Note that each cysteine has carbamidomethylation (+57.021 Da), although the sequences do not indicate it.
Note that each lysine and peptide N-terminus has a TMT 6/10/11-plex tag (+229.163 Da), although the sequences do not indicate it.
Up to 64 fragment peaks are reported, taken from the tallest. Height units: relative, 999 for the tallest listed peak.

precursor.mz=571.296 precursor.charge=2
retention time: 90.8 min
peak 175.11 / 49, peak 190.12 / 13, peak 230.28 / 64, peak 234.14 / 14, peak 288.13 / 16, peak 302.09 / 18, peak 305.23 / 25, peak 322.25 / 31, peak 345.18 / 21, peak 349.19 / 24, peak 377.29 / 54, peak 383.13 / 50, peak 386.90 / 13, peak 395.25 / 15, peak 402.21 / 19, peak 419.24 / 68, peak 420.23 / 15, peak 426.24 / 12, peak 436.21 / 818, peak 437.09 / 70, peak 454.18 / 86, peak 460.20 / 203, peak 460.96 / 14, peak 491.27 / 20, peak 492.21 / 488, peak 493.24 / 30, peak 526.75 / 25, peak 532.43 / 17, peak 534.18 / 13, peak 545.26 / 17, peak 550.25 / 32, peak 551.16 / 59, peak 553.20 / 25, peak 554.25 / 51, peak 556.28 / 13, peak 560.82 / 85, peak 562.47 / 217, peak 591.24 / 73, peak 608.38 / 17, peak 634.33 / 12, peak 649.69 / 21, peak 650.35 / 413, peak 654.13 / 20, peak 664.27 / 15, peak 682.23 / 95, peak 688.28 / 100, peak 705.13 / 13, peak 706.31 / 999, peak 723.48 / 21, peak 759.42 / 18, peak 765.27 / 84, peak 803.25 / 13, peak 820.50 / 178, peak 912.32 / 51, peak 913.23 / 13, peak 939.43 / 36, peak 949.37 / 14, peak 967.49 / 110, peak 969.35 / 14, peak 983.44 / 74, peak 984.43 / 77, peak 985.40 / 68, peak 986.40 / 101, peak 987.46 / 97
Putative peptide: FDVDNFR
Confidence: very strong
Modifications: only the fixed ones | Theoretical neutral mass: 1140.5767 Da | Matched intensity: 72% | Cleavages seen: 6 of 6 | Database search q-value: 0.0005 | Protein: V-type proton ATPase subunit H (PAPYR_4911, A0ABQ8UIR4) | Location: 356-362 | Measured neutral mass: 1140.577 Da
Identified fragments:
ion	m/z
y1	175.11
y2	322.25
y3	436.21
y4	551.16
y5	650.35
y6	765.27
y6^2+	383.13
b1	377.29
b2	492.21
b3	591.24
b4	706.31
b5	820.50
b6	967.49
y2-17	305.23
y3-17	419.24
b4-18	688.28
a1	349.19
a6	939.43
precursor-18^2+	562.47
y3-17 13C	420.23
y3 13C	437.09
b2 13C	493.24

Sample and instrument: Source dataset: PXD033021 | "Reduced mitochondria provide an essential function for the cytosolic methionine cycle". The biological material was derived from Paratrimastix pyriformis. Conditions of this sample: material: cells; tmt channels: differential centrifugation subcellular fractions (LOPIT). Proteolysis was carried out with trypsin. Acquisition details: instrument Orbitrap Fusion, fragmentation CID. Fragment tolerance: 0.5 m/z.